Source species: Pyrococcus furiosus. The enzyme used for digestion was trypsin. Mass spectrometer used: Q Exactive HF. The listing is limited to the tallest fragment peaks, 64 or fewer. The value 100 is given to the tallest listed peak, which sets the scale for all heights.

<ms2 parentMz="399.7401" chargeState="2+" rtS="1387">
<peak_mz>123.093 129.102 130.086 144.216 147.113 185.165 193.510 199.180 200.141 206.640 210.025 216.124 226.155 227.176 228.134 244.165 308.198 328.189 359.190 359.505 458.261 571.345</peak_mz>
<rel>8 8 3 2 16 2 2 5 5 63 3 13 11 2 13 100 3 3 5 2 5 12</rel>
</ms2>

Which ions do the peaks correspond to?
147.113 (y1 +K); 244.165 (y2 +P); 359.190 (y3 +D); 458.261 (y4 +V); 571.345 (y5 +I); 228.134 (b3 +GGI); 129.102 (y1-18); 130.086 (y1-17); 226.155 (y2-18); 200.141 (a3); 199.180 (internal II-28); 227.176 (internal II); 328.189 (internal IVD)

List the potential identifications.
{"GGIIVDPK": "almost certain"}